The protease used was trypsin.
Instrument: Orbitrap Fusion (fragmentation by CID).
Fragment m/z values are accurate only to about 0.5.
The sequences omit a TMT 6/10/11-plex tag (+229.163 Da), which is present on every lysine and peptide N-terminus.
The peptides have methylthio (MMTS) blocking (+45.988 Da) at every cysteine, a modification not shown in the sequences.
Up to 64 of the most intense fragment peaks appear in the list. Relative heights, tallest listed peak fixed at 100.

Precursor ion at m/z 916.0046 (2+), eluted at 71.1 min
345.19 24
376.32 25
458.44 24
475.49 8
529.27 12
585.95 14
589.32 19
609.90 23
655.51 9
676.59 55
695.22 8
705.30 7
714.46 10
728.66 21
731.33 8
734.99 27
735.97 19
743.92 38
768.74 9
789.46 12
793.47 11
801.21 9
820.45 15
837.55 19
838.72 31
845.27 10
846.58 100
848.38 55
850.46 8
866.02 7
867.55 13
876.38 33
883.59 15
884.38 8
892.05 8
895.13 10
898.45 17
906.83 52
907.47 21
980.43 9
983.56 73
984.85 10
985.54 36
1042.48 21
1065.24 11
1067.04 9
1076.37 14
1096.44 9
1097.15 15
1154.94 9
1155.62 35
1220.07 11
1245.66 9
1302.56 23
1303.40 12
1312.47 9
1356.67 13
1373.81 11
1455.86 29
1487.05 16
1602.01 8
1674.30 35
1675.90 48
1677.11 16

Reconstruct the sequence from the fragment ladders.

The uncharged mass of the precursor at m/z 916.0046 (2+) is 1829.995 Da.

y fragments, read from the C-terminus, starting with one water and one proton (19.018):
y1 376.32: +357.30 = K(+229.16)
y2 475.49: +99.17 = V
y3 589.32: +113.83 = N
y4 676.59: +87.27 = S
y5 789.46: +112.87 = L/I
y6 846.58: +57.12 = G
y7 983.56: +136.98 = H
y8 1096.44: +112.88 = L/I
y9 1245.66: +149.22 = C(+45.99)
y10 1302.56: +56.90 = G
y11 1373.81: +71.25 = A
y12 1487.05: +113.24 = L/I
Beyond the last y ion, up to the whole peptide (MH+): 343.95 = D with the terminal +229.16

Starting from a proton (1.007), the b series reads from the N-terminus:
b1 345.19: +344.18 = D with the terminal +229.16
b2 458.44: +113.25 = L/I
b3 529.27: +70.83 = A
b ion 848.38: +319.11 = tentatively R + Y, order unknown
b ion 985.54: +137.16 = H
b ion 1042.48: +56.94 = G
b ion 1155.62: +113.14 = L/I
b ion 1356.67: +201.05 = tentatively N + S, order unknown
b ion 1455.86: +99.19 = V
Going from the last b ion to the whole peptide (MH+ minus water): 357.13 = K(+229.16)

This spectrum was matched to DLAGCIHGLSNVK, which has a computed mass of 1829.990 Da. The mass differences alone cannot distinguish L from I.

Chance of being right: 0.99
Fragment ions:
y1+ +K: 376.32
y2+ +V: 475.49
y3+ +N: 589.32
y4+ +S: 676.59
y5+ +L: 789.46
y6+ +G: 846.58
y7+ +H: 983.56
y8+ +I: 1096.44
y9+ +C: 1245.66
y10+ +G: 1302.56
y11+ +A: 1373.81
y12+ +L: 1487.05
y12++: 743.92
b1+ +D: 345.19
b2+ +L: 458.44
b3+ +A: 529.27
b6+ +GCI: 848.38
b7+ +H: 985.54
b8+ +G: 1042.48
b9+ +L: 1155.62
b11+ +SN: 1356.67
b12+ +V: 1455.86
b12++: 728.66
a6+: 820.45
p-H2O++: 906.83
y10+ iso1: 1303.40